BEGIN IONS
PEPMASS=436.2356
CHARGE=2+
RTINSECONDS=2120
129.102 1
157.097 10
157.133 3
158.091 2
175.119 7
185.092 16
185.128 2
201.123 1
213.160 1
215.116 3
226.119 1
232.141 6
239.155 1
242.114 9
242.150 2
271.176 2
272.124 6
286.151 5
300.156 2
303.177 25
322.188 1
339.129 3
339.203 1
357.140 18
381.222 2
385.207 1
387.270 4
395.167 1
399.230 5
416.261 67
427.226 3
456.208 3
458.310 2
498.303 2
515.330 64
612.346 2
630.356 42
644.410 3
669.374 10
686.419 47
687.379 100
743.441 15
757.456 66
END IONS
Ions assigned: 175.119 y1 +R, 232.141 y2 +G, 303.177 y3 +A, 416.261 y4 +L, 515.330 y5 +V, 630.356 y6 +D, 687.379 y7 +G, 185.092 b2 +[Formyl]-GV, 242.114 b3 +G, 357.140 b4 +D, 456.208 b5 +V, 158.091 y1-NH3, 215.116 y2-NH3, 286.151 y3-NH3, 498.303 y5-NH3, 612.346 y6-H2O, 669.374 y7-H2O, 339.129 b4-H2O, 157.097 a2, 427.226 precursor-H2O^2, 157.133 internal-LA-CO, 185.128 internal-LA, 213.160 internal-VL, 242.150 internal-LAG, 272.124 internal-VGD, 385.207 internal-GDVL
Peptide: [Formyl]-GVGDVLAGR
Estimated confidence: fairly confident
Close rivals: n/a
Mods: formylation on the N-terminus | Formula: C36H62N12O13 | Mass error: +0.8 ppm | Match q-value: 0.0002 | Order taken from the database: G1-V2

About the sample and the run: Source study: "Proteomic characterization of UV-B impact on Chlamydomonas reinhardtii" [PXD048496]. Species sampled: Chlamydomonas reinhardtii. Sample details: material: cells, membrane-enriched pellet; treatment: UV-B; time: 16 h; medium: High Salt Medium. Cleavage enzyme: trypsin. Source instrument: Q Exactive HF.